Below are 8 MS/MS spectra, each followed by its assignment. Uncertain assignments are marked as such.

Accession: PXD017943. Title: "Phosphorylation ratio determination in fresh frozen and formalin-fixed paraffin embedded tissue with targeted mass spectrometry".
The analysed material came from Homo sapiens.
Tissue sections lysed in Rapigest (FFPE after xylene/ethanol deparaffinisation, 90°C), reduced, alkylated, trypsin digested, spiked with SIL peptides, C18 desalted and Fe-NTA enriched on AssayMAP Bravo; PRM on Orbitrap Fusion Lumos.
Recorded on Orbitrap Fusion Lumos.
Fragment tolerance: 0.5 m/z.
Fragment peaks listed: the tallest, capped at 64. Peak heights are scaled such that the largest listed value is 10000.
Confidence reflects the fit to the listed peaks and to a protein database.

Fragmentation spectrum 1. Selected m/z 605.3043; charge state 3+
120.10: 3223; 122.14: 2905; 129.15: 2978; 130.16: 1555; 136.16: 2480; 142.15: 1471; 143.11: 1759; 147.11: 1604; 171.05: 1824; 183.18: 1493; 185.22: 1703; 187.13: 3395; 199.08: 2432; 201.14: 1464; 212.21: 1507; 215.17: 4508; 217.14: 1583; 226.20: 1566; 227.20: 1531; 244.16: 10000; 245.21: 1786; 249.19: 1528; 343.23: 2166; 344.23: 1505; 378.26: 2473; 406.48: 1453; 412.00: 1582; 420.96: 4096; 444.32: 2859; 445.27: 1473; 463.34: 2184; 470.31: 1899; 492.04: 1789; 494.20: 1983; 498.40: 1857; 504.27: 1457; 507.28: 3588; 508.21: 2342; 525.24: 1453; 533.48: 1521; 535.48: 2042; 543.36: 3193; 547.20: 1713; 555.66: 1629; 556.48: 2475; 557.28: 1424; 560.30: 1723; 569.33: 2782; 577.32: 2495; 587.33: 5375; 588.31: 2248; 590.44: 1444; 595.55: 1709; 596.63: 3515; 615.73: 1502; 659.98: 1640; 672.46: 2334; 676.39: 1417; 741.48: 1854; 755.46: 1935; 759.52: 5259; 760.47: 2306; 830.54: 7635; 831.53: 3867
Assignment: ITFTPSS(+79.97)GIASEVTVPK
Match confidence: 0.65
Also possible: ITFTPS(+79.97)SGIASEVTVPK, probability 0.20; ITFT(+79.97)PSSGIASEVTVPK, probability 0.10
Too few site-determining ions to place the modification firmly.
Peak identities (best match):
ion	m/z
y2	244.16
y8	830.54
b12-H3PO4++	587.33
y7	759.52
b2	215.17
y8 iso1	831.53
a2	187.13
immonium F	120.10
y5	543.36
y1-H2O	129.15
y4	444.32
y6	672.46
y7 iso1	760.47
b4	463.34
y3	343.23
y11-H3PO4++	535.48
y7-H2O	741.48
b5	560.30
y1	147.11
y2-H2O	226.20
y13++	676.39

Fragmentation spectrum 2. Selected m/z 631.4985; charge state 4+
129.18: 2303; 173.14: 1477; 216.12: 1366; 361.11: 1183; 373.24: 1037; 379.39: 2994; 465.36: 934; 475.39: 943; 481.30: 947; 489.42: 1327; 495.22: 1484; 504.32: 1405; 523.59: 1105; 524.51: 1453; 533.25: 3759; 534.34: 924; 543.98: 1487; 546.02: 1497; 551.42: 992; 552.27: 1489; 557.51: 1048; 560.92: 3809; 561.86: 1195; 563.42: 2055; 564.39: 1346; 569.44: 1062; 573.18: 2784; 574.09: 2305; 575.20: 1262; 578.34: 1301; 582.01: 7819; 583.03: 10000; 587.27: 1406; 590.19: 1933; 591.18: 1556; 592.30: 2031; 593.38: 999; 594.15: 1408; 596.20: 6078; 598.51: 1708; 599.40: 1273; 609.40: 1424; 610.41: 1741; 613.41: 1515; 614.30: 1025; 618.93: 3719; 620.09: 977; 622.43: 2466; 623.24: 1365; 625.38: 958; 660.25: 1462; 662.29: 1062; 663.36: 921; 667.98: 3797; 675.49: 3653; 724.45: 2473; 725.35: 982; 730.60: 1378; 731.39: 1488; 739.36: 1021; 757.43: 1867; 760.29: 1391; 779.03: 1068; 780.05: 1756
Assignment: GKDS(+79.97)YETSQLDDQS(+79.97)AETHSHK
Match confidence: 0.25
Also possible: GKDS(+79.97)YETSQLDDQSAETHS(+79.97)HK, probability 0.25; GKDS(+79.97)YETSQLDDQSAET(+79.97)HSHK, probability 0.15; GKDSYET(+79.97)SQLDDQS(+79.97)AETHSHK, probability 0.05
Too few site-determining ions to place the modification firmly.
Peak identities (best match):
ion	m/z
y11++	667.98
b5-H3PO4	533.25
y11-H3PO4++	618.93
y12-H3PO4++	675.49
y12++	724.45
y10++	610.41
y5	609.40
b6	760.29
b6-H3PO4	662.29
b5-H3PO4 iso1	534.34

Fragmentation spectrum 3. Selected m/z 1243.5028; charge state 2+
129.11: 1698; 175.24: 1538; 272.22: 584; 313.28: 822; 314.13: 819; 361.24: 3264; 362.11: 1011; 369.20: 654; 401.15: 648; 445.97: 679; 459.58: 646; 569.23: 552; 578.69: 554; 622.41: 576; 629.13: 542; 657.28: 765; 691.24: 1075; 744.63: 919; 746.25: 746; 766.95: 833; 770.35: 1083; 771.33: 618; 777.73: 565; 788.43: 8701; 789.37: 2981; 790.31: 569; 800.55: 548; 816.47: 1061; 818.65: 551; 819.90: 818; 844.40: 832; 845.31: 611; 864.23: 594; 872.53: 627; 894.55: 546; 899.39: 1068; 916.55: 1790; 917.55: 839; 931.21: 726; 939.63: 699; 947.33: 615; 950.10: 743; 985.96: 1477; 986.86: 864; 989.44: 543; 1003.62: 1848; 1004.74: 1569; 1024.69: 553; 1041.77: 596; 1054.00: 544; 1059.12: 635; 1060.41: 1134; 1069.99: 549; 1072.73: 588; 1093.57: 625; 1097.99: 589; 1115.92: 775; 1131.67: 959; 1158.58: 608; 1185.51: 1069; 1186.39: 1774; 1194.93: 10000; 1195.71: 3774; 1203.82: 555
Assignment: AAEEQGDDQDS(+79.97)EKSKPAGSDGER
Match confidence: 0.95
Peak identities:
ion	m/z
parent-H3PO4++	1194.93
y8	788.43
y3	361.24
y8 iso1	789.37
y10	1003.62
y9	916.55
y1	175.24
y8-H2O	770.35
b8	816.47
y3 iso1	362.11
y11	1131.67
y9 iso1	917.55
y16-H3PO4++	844.40
b4	401.15
y20-H3PO4++	1059.12
b3	272.22
b6-NH3	569.23

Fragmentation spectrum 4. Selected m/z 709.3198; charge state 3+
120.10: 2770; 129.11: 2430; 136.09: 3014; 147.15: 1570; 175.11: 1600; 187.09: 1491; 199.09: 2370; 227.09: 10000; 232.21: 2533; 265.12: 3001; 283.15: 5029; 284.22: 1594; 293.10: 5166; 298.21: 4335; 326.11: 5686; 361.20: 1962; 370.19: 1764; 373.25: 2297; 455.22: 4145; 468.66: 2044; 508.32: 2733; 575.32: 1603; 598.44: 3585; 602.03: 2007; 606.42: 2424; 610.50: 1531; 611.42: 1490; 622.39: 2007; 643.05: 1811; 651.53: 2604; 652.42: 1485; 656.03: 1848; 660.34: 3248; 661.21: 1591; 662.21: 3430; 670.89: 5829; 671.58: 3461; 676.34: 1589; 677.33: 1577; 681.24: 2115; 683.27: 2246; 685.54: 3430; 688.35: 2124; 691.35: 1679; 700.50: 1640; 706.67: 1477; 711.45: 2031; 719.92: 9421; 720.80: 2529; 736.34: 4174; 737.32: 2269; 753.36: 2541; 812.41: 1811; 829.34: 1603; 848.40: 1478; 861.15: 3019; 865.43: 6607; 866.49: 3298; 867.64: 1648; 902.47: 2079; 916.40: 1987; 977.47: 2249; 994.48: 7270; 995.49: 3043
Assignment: EYIPGQPPLSQSSDSS(+79.97)PTR
Match confidence: 0.50
Also possible: EYIPGQPPLSQSS(+79.97)DSSPTR, probability 0.25; EYIPGQPPLSQSSDS(+79.97)SPTR, probability 0.15
Too few site-determining ions to place the modification firmly.
Peak identities (best match):
ion	m/z
y13++	719.92
b2	293.10
y12++	671.58
y16++	861.15
immonium Y	136.09
a2	265.12
y3	373.25
b9-H2O	977.47
b6	688.35
y8	916.40
y7	829.34
y1	175.11
y3++	187.09

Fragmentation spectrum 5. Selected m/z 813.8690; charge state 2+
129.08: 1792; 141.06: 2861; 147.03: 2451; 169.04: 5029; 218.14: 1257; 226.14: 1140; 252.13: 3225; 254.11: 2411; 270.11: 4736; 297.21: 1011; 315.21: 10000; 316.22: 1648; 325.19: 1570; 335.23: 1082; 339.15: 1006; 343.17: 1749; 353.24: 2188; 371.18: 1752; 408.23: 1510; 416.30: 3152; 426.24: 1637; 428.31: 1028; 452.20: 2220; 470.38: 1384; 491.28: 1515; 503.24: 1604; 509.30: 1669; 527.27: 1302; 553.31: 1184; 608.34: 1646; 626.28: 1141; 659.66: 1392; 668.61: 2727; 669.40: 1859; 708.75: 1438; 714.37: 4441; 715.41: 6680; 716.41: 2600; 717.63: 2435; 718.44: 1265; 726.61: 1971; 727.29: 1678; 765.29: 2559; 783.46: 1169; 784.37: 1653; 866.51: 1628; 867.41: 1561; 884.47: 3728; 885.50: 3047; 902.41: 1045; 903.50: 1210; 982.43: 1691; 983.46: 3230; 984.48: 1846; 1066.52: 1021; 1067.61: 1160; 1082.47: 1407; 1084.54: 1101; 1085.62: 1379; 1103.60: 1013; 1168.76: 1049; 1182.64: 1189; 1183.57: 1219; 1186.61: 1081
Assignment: no reliable match

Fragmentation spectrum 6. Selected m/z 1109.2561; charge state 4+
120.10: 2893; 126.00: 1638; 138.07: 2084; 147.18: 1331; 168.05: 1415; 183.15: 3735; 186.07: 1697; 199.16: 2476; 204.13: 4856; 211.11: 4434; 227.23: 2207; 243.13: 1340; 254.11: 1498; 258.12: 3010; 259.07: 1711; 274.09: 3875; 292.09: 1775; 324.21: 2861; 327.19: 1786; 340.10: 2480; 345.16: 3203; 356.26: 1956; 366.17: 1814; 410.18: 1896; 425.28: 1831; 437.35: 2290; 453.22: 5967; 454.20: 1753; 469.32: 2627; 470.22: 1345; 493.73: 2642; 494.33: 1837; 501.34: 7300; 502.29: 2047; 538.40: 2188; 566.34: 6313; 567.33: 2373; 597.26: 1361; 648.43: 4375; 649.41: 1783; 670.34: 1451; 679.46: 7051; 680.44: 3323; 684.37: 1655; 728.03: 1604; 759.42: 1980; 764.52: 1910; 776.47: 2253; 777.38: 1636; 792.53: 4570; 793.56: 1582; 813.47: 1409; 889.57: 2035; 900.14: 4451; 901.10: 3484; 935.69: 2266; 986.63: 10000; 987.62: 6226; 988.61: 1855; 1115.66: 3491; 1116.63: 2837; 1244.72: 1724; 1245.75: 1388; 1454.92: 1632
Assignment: no peptide assigned

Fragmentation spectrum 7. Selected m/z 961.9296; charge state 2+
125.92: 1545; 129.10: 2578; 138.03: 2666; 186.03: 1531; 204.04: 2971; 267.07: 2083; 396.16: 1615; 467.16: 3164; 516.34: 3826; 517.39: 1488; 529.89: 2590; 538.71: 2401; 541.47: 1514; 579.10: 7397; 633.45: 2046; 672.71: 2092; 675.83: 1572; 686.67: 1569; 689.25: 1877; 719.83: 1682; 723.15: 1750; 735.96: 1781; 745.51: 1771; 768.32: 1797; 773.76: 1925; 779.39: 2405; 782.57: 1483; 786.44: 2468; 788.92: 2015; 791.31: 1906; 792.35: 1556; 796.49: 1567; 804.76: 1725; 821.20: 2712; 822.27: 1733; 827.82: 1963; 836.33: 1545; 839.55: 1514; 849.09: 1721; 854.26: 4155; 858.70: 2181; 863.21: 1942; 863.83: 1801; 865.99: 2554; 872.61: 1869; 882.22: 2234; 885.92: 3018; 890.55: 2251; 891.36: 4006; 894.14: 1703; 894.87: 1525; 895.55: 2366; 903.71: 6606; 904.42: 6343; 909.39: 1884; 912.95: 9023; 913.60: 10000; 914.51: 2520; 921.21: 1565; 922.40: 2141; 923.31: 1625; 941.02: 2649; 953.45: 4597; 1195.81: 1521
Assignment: HEEAPGHRPTT(+79.97)NPNASK
Match confidence: 0.50
Also possible: HEEAPGHRPT(+79.97)TNPNASK, probability 0.45; HEEAPGHRPTTNPNAS(+79.97)K, probability 0.05
Too few site-determining ions to place the modification firmly.
Peak identities (best match):
ion	m/z
parent-H3PO4++	912.95
y5	516.34
b4	467.16
y1-H2O	129.10
b2	267.07
b3	396.16
b15-H3PO4++	796.49
y5 iso1	517.39

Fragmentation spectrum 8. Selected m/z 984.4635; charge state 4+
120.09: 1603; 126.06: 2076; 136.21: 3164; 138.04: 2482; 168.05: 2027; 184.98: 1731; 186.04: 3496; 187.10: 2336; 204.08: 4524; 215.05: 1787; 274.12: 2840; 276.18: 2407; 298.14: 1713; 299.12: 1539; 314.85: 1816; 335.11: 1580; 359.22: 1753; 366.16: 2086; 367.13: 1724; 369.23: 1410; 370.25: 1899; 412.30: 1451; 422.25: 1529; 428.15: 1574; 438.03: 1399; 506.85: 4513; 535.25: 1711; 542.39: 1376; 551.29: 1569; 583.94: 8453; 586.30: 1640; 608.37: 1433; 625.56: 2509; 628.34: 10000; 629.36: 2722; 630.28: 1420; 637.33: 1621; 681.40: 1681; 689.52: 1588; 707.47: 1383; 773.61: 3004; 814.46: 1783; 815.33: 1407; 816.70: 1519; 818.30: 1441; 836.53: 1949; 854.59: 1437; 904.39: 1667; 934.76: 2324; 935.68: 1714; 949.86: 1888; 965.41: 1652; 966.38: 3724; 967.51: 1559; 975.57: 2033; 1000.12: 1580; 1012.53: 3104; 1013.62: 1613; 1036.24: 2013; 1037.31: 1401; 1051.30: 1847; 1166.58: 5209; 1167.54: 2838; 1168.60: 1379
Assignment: not identified